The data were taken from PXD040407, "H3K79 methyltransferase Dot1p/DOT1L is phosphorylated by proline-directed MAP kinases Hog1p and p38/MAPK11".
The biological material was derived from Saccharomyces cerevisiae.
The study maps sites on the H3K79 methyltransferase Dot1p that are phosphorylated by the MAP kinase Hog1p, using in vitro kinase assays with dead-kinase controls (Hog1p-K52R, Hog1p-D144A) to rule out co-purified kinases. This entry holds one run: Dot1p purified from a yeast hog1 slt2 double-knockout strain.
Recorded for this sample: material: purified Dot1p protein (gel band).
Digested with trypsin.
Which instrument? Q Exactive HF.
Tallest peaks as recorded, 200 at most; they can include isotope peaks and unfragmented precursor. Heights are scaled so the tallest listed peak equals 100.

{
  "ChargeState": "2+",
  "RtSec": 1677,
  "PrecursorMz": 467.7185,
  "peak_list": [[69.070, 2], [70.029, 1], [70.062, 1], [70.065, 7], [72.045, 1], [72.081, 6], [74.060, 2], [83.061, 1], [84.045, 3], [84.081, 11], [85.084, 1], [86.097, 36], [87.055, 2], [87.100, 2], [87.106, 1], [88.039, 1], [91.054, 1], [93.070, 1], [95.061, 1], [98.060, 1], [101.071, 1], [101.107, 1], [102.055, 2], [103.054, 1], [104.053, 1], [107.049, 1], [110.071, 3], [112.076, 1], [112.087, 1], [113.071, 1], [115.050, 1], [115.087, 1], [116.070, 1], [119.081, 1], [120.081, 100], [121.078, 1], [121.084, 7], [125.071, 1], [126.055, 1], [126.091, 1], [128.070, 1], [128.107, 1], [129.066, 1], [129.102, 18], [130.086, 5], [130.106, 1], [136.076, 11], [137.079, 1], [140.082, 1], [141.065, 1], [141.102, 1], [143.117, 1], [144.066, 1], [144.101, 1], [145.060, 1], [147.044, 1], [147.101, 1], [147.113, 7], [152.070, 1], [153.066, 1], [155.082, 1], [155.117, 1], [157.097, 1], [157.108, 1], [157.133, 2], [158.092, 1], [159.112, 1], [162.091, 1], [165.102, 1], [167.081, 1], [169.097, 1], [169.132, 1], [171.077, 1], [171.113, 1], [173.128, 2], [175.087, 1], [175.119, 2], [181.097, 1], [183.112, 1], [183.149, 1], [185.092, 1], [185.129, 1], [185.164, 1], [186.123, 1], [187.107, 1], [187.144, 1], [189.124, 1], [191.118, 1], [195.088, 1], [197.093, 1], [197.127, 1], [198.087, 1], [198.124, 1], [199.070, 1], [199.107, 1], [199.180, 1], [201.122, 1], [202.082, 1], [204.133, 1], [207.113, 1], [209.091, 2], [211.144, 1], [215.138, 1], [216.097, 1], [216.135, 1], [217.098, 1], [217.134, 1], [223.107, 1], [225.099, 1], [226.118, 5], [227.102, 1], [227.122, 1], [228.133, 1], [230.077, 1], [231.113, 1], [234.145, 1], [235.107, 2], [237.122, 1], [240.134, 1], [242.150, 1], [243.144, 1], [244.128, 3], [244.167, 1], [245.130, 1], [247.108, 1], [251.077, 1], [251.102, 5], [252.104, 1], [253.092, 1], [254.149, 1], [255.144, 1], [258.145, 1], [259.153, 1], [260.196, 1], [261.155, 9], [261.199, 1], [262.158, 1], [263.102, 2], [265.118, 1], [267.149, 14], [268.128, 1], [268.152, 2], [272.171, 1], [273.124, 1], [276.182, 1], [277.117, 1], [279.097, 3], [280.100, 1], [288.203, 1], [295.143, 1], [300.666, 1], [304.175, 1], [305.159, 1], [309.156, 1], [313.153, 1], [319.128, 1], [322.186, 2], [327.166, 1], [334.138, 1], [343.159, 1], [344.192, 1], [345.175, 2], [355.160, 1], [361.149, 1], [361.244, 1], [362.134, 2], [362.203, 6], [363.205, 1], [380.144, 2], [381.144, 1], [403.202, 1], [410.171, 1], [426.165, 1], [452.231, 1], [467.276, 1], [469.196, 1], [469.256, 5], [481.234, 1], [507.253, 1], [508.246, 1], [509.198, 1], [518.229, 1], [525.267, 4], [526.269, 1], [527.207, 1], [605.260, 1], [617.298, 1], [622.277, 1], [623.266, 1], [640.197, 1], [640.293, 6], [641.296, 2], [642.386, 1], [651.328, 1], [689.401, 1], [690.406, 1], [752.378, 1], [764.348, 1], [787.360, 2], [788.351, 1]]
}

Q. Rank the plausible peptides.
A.
* FFDYTNK (0.99)

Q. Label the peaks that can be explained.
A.
147.113	y1
261.155	y2
362.203	y3
525.267	y4
640.293	y5
787.360	y6
295.143	b2
410.171	b3
129.102	y1-H2O
130.086	y1-NH3
243.144	y2-H2O
244.128	y2-NH3
344.192	y3-H2O
345.175	y3-NH3
507.253	y4-H2O
622.277	y5-H2O
623.266	y5-NH3
267.149	a2
198.087	int. TN-H2O
216.097	int. TN
235.107	int. FD-CO
237.122	int. YT-CO
247.108	int. YT-H2O
251.102	int. DY-CO
263.102	int. FD
265.118	int. YT
279.097	int. DY
362.134	int. DYT-H2O
380.144	int. DYT
426.165	int. FDY
74.060	immonium T
84.081	immonium K-NH3
87.055	immonium N
88.039	immonium D
101.107	immonium K
120.081	immonium F
136.076	immonium Y
85.084	immonium K-NH3 iso1
121.084	immonium F iso1
130.106	y1-H2O iso1
137.079	immonium Y iso1
245.130	y2-NH3 iso1
252.104	int. DY-CO iso1
262.158	y2 iso1
268.152	a2 iso1
280.100	int. DY iso1
363.205	y3 iso1
381.144	int. DYT iso1
526.269	y4 iso1
641.296	y5 iso1

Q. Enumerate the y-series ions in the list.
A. y1, y2, y3, y4, y5 and y6.

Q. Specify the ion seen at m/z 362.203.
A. The peak at m/z 362.203 belongs to y3, i.e. the last 3 residues (TNK), charge 1+.

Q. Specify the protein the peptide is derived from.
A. RHO1 GDP-GTP exchange protein 2 (ROM2, P51862), residues 1030 to 1036.